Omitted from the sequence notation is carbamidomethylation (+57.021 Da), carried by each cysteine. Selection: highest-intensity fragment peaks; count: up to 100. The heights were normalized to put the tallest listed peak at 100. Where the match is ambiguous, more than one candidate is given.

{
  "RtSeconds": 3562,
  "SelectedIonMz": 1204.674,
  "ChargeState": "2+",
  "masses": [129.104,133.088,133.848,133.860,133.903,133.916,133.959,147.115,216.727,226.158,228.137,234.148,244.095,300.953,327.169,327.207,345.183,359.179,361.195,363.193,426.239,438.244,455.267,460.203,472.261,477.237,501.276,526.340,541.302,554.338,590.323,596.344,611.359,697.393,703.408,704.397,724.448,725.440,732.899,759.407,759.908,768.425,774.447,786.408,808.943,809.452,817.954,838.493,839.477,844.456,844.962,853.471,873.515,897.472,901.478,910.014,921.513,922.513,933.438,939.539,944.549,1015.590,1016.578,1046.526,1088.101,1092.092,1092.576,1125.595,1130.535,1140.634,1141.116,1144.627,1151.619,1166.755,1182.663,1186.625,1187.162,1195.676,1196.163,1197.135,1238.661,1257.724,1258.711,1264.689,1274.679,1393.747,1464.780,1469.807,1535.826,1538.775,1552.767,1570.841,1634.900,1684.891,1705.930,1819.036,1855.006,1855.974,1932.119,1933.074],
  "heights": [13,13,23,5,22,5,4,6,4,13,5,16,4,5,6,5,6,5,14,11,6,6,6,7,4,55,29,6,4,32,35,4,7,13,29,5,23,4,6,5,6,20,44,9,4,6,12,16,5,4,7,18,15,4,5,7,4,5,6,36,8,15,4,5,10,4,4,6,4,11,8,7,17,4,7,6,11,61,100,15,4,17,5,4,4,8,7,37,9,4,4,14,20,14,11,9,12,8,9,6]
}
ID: KPTQVGLNTPDLEAAVALINESK
Conf.: confident
Modified residues: none
Theoretical neutral mass: 2407.2959 Da
Matched intensity: 74%
Backbone bonds with an ion: 21 of 22
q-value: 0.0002
Observed mass: 2407.333 Da
Residues whose order the peaks leave open: P10-D11
What each peak is: precursor-NH3++ at 1196.163; precursor-H2O++ at 1195.676; y4 at 477.237; y7 at 774.447; y14 at 1469.807; b9 at 939.539; y5 at 590.323; b5 at 554.338; y6 at 703.408; b7 at 724.448; b15++ at 768.425; b16 at 1634.900; b17++ at 853.471; y12 at 1257.724; b11 at 1151.619; b8 at 838.493; y2 at 234.148; y8 at 873.515; y10 at 1015.590; y15 at 1570.841; y16 at 1684.891; b2 at 226.158; y1-H2O at 129.104; b16++ at 817.954; y18 at 1855.006; y22++ at 1140.634; b17 at 1705.930; y3 at 363.193; b21++ at 1088.101; b18 at 1819.036; b19 at 1932.119; b15 at 1535.826; y9 at 944.549; b13 at 1393.747; b17-NH3++ at 844.962; y11 at 1144.627; b14 at 1464.780; b6 at 611.359; b18++ at 910.014; b16-H2O++ 13C at 809.452; y3-H2O at 345.183; b15-NH3++ at 759.908; b4-NH3 at 438.244; b14++ at 732.899; int. PTQV at 426.239; int. PTQ at 327.169; b4 at 455.267; a5 at 526.340; y1 at 147.115; int. QV at 228.137; b15-H2O++ at 759.407; b3 at 327.207; b9-NH3 at 922.513; int. PTQVGL at 596.344; int. NE at 244.095; b17-H2O++ at 844.456; y21++ at 1092.092; b16-H2O++ at 808.943

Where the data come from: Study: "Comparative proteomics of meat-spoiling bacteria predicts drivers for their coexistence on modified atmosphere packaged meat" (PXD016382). Experimental condition: material: bacterial cells; medium: meat simulation medium; time: exponential growth phase. The sample was digested using trypsin. MS2 spectra: HCD, acquired on Q Exactive HF-X.